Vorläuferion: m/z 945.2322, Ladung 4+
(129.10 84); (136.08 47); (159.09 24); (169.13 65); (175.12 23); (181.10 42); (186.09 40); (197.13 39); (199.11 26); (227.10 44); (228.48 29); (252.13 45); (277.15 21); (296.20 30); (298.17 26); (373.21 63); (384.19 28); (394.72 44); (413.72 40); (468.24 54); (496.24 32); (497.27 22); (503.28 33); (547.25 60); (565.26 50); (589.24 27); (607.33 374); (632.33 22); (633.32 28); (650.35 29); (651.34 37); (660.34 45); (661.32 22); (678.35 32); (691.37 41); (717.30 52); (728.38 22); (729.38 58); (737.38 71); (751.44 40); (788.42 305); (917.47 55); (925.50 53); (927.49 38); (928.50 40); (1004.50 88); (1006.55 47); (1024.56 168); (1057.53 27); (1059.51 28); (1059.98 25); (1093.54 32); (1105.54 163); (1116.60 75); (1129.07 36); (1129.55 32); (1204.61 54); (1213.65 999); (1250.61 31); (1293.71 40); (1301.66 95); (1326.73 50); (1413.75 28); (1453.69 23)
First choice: SSVKTPEPVVPTAPELQPSTSTDQPVTSEPTSQVTR
ID confidence: 0.90
Modifications: none; Theoretical neutral mass: 3776.8956 Da; Precursor mass error: +1.1 ppm; Share of listed intensity explained: 34%; Backbone bonds with an ion: 14 of 35; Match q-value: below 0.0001; Source protein: Mediator of DNA damage checkpoint protein 1 (MDC1, Q14676); Measured neutral mass: 3776.900 Da; Residues whose order the peaks leave open: S1-T5, P6-E7, P11-A13, P14-Q24, T31-T35
Assigned peaks: 788.42 -> y7, 1024.56 -> b10, 1105.54 -> y10, 1301.66 -> y12, 1004.50 -> y9, 729.38 -> b7, 917.47 -> y8, 468.24 -> PELQ internal, 1204.61 -> y11, 925.50 -> b9, 1006.55 -> b10-H2O, 394.72 -> y7²⁺, 691.37 -> y6, 1293.71 -> b13, 413.72 -> b8²⁺, 651.34 -> y12²⁺, 503.28 -> b5, 496.24 -> PTAPE internal, 296.20 -> PVV internal, 589.24 -> PSTSTD internal, 298.17 -> VPT internal, 175.12 -> y1
Probable second peptide in the scan: IYSNSLPPSAAVAASSSLR, 2+, precursor 946.00. Ions: 277.15 -> b2, 565.26 -> b5, 678.35 -> b6, 1116.60 -> y12, 1213.65 -> y13, 1326.73 -> y14

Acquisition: The sample under study is from Homo sapiens. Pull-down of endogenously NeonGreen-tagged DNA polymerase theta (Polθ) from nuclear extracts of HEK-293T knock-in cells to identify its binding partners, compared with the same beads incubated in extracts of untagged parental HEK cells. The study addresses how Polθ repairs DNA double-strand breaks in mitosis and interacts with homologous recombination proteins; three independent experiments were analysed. Conditions of this sample: strain: HEK-293T; material: nuclear extract; extract: mNeonGreen-Trap immunoprecipitation. Proteins were proteolysed with trypsin. Which instrument and fragmentation? Orbitrap Exploris 480 and HCD.